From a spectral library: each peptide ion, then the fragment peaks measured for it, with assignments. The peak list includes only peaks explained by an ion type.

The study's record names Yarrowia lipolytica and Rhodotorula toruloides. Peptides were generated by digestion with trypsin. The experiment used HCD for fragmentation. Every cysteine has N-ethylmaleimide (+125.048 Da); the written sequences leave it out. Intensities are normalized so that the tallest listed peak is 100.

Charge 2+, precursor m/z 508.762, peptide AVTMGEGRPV
[614.324, 100] y6
[846.413, 68] y8
[745.365, 37] y7
[143.117, 36] a2
[171.112, 22] b2
[205.099, 22] int(TM-CO)
[272.159, 21] b3
[428.260, 17] y4
[499.758, 13] parent-H2O++
[254.149, 10] b3-H2O
[233.094, 10] int(TM)
[557.303, 10] y5
[423.709, 8] y8++
[215.138, 8] y2
[802.387, 7] b8
[373.185, 6] y7++
[464.236, 5] y9-H2O++
[414.704, 4] y8-H2O++
[400.193, 3] int(GEGR)
[385.189, 3] b4-H2O
[828.393, 2] y8-H2O
[201.122, 2] int(VT)
[290.115, 2] int(TMG)
Match probability: 99%